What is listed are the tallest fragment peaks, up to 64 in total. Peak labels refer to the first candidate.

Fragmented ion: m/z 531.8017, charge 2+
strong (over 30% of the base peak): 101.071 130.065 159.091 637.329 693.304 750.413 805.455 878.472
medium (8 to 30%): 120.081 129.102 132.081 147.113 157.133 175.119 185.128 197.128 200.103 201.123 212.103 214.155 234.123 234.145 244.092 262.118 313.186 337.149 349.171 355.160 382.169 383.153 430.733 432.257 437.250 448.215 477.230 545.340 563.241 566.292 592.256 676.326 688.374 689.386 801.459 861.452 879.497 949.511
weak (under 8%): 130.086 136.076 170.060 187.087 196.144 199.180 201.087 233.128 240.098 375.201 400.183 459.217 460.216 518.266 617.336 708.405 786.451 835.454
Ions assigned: y1 (175.119), y3 (437.250), y4 (566.292), y5 (637.329), y6 (750.413), y7 (878.472), y8 (949.511), b2 (185.128), b3 (313.186), y7-NH3 (861.452), y7-H2O++ (430.733), a2 (157.133), IAEY internal (477.230), imm. Q (101.071), imm. Y (136.076)
Candidate: LAQIAEYVR
Estimated confidence: confident
Close rivals: n/a
Formula: C48H79N13O14 | Calculated monoisotopic mass: 1061.5869 Da | Mass error: +1.8 ppm | Intensity explained: 43% | Bonds covered: 7 of 8 | From protein: Sodium-type flagellar protein MotY (VC_1008, Q9KT95) | Residues: 203-211 | Taxon: Vibrio cholerae | Observed mass: 1061.589 Da

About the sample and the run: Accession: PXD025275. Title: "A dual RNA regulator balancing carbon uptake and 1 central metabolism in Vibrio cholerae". organism=Vibrio cholerae O1 biovar El Tor str. N16961. Experimental condition: material: cell lysate immunoprecipitate; genotype: wild type with SPA-tagged vcdP over-expression plasmid; treatment: anti-FLAG pull-down; medium: LB; time: mid-log phase. For digestion, trypsin was used. Fragmentation was carried out by HCD, with Q Exactive Plus as the instrument.